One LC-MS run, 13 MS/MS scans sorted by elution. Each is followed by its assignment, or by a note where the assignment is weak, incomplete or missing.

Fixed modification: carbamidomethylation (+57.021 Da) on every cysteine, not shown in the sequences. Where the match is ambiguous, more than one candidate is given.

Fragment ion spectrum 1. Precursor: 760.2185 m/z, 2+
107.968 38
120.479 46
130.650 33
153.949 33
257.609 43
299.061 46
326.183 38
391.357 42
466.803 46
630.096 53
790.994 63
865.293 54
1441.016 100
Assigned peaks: no ion series assigned
Sequences that fit: none found
Measured neutral mass: 1518.422 Da

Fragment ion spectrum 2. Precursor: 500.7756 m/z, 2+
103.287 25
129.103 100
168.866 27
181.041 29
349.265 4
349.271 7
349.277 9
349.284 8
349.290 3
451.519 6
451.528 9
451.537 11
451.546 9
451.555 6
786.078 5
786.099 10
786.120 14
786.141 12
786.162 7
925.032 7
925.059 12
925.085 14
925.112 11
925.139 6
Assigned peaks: no ion series assigned
Sequences that fit: unassigned
Measured neutral mass: 999.537 Da

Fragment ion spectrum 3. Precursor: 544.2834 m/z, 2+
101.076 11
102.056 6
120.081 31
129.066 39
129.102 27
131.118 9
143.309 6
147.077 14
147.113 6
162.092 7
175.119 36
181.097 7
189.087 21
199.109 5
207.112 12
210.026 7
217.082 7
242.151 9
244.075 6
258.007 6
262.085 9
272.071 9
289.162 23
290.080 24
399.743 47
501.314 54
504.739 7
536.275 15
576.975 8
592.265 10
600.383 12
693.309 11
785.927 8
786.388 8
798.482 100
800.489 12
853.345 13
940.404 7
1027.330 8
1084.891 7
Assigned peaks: {"y1 +R": 175.119, "y4 +PTK": 501.314, "y5 +V": 600.383, "y7 +PT": 798.482, "y7²⁺": 399.743, "b2 +EC": 290.080, "b2-H2O": 272.071, "a1": 102.056, "a2": 262.085, "int PT-H2O": 181.097, "int PT": 199.109}
Sequences that fit:
1) ECPTVPTKR 75%
Measured neutral mass: 1086.552 Da

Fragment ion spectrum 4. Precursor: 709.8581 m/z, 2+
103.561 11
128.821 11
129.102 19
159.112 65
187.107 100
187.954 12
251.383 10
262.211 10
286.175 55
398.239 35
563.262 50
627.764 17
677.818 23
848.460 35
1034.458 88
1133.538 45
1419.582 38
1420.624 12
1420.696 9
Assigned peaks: {"y5": 563.262, "y10": 1133.538, "b2 +SV": 187.107, "b3 +V": 286.175, "y1-H2O": 129.102, "a2": 159.112}
Sequences that fit:
1) SVVVNQTQAEESK 90%
Taxon: Drosophila melanogaster; Measured neutral mass: 1417.702 Da

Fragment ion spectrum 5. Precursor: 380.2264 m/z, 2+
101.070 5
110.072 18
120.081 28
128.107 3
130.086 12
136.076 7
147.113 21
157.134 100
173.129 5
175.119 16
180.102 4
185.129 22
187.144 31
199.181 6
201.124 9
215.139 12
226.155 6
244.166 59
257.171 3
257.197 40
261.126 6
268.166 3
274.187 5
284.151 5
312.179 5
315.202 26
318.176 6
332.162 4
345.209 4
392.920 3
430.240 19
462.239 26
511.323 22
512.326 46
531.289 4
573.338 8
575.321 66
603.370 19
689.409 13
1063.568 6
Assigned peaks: {"y1 +K": 147.113, "y2 +P": 244.166, "y3 +A": 315.202, "y4 +M[Oxidation]": 462.239, "y5 +L": 575.321, "b2 +AL": 185.129, "y1-NH3": 130.086, "y2-H2O": 226.155, "y5-CH4SO": 511.323, "a2": 157.134, "int LM[Oxidation]": 261.126, "int LM[Oxidation]A": 332.162}
Sequences that fit:
1) ALLM[Oxidation]APK 90%
Taxon: Drosophila melanogaster; Measured neutral mass: 758.438 Da

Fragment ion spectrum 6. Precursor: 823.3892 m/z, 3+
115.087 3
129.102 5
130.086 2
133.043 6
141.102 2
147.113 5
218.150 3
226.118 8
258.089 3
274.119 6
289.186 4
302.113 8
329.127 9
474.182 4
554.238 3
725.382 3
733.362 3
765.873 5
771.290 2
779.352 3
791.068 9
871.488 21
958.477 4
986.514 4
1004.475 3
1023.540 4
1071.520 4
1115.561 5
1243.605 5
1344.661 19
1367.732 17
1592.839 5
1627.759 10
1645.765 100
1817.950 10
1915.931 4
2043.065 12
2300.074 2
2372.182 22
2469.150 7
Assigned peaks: no ion series assigned
Sequences that fit: unassigned
Measured neutral mass: 2467.146 Da

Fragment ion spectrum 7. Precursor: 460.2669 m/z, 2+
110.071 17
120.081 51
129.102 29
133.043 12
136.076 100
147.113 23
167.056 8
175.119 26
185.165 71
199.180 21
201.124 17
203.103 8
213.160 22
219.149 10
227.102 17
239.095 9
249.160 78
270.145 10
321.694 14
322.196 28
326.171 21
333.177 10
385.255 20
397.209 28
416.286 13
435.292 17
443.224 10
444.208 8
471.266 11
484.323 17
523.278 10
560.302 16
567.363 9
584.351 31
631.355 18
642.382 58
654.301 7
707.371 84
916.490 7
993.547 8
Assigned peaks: {"y1 +K": 147.113, "y3 +DA": 333.177, "y5 +VQ": 560.302, "y6 +F": 707.371, "b2 +LV": 213.160, "y1-H2O": 129.102, "y2-NH3": 201.124, "y4-H2O": 443.224, "y4-NH3": 444.208, "a2": 185.165, "imm(F)": 120.081}
Sequences that fit:
1) LVFVQDAK 80%
Measured neutral mass: 918.519 Da

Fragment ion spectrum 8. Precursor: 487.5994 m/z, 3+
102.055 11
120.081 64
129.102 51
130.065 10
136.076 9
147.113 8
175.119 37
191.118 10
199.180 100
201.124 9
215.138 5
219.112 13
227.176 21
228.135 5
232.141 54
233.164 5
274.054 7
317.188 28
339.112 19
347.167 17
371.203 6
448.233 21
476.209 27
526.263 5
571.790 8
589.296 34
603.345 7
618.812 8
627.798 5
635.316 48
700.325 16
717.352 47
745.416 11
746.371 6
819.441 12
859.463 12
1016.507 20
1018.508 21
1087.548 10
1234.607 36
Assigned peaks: no ion series assigned
Sequences that fit: unassigned
Measured neutral mass: 1459.776 Da

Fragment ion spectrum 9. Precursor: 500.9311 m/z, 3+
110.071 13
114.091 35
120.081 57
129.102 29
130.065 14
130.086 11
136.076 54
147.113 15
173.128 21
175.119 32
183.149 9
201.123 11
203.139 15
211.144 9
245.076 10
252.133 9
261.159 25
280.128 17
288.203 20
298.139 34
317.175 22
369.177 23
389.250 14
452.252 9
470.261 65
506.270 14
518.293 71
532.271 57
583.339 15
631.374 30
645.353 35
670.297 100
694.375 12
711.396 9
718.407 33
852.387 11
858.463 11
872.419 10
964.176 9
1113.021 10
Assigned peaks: {"y1 +R": 175.119, "y2 +L": 288.203, "y3 +T": 389.250, "y4 +E": 518.293, "y5 +I": 631.374, "y6 +S": 718.407, "b5": 670.297, "b7-H2O": 852.387}
Sequences that fit:
1) DRPWDLSIETLR 99%
Taxon: Drosophila melanogaster; Measured neutral mass: 1499.771 Da

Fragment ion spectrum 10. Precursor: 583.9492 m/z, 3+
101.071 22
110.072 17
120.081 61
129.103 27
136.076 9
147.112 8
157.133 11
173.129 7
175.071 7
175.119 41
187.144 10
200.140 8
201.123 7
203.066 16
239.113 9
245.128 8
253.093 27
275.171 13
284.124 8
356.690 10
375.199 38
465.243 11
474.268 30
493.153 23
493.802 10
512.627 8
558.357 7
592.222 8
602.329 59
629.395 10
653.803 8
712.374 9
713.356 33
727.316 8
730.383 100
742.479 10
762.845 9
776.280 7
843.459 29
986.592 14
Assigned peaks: no ion series assigned
Sequences that fit: no peptide assigned
Measured neutral mass: 1748.826 Da

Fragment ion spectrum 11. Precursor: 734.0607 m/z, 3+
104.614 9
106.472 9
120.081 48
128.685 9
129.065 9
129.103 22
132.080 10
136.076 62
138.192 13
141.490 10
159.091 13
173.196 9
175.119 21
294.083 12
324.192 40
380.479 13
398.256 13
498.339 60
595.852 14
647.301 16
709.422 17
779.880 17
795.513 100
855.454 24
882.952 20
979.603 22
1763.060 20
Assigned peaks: {"y1 +R": 175.119, "y4 +PLI": 498.339, "y7 +PSL": 795.513, "y7²⁺": 398.256, "y9 +PS": 979.603, "y12²⁺ +PGG": 595.852, "b3 +[Gln->pyro-Glu]-QVL": 324.192}
Sequences that fit:
1) [Gln->pyro-Glu]-QVLLGPGSAM[Oxidation]GPGGPSPSLPLIR 90%
Taxon: Drosophila melanogaster; Measured neutral mass: 2199.160 Da

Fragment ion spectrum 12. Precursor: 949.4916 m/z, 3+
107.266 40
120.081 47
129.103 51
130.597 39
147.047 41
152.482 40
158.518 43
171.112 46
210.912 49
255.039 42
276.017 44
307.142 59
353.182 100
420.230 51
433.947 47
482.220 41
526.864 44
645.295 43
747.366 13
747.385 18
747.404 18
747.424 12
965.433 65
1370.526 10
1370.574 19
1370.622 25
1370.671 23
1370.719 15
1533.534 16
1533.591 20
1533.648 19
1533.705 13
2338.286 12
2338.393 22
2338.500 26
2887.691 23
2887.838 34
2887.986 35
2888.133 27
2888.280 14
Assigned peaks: no ion series assigned
Sequences that fit: unidentified
Measured neutral mass: 2845.453 Da

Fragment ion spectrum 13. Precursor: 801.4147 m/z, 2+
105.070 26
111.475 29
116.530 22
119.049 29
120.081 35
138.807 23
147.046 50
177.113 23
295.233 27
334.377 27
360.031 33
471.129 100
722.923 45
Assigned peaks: no ion series assigned
Sequences that fit: unassigned
Measured neutral mass: 1600.815 Da

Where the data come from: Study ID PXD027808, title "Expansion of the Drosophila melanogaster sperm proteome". Sampled organism(s): Drosophila melanogaster. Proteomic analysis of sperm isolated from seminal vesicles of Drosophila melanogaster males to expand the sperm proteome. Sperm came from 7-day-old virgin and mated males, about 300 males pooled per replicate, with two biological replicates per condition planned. Conditions of this sample: strain: w1118; material: sperm from seminal vesicles; time: 7 days old; medium: cornmeal medium. For digestion, trypsin was used. Acquisition was done on Q Exactive.